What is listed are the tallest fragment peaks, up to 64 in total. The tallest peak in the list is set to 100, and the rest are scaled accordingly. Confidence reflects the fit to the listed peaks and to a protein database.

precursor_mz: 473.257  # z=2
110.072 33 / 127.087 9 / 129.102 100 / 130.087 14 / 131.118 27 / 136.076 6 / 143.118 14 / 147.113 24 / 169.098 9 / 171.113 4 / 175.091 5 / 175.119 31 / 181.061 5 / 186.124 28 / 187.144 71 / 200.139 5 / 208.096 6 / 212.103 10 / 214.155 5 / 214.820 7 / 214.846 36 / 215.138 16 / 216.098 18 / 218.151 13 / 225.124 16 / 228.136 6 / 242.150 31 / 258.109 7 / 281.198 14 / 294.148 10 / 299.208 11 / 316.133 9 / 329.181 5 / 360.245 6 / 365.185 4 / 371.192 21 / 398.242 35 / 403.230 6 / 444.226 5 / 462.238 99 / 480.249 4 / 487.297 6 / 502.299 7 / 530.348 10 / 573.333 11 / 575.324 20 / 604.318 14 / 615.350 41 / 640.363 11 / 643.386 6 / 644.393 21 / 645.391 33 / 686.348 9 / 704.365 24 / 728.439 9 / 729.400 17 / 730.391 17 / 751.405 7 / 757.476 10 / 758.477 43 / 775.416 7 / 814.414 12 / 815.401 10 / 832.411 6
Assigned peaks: 147.113 y1, 294.148 y2, 365.185 y3, 462.238 y4, 575.324 y5, 704.365 y6, 242.150 b2, 371.192 b3, 129.102 y1-H2O, 130.087 y1-NH3, 398.242 y4-CH4SO, 444.226 y4-H2O, 640.363 y6-CH4SO, 686.348 y6-H2O, 814.414 y7-H2O, 815.401 y7-NH3, 225.124 b2-NH3, 214.155 a2, 316.133 internal PAM[+15.9949]
Proposed peptide: IQEIPAM[+15.9949]K - 0.99
Matched intensity: 40%
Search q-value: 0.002
Protein: Large ribosomal subunit protein uL15/eL18 domain-containing protein (LOC100840309, I1HLM5)
Location: 92-99
Neutral mass: 944.499 Da
Order taken from the database: I1-Q2

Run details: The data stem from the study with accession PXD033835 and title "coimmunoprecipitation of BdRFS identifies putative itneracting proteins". Taxonomy: Brachypodium distachyon. Co-IP eluates run briefly on 12.5% SDS-PAGE, excised as single band, reduced, alkylated, in-gel trypsin digested; nanoLC on C18 PepMap 25 cm, 30 min gradient; Q Exactive HF-X top-15 DDA with HCD. Protease used: trypsin. Fragments with a clear isotope pattern were recalculated as singly charged ions.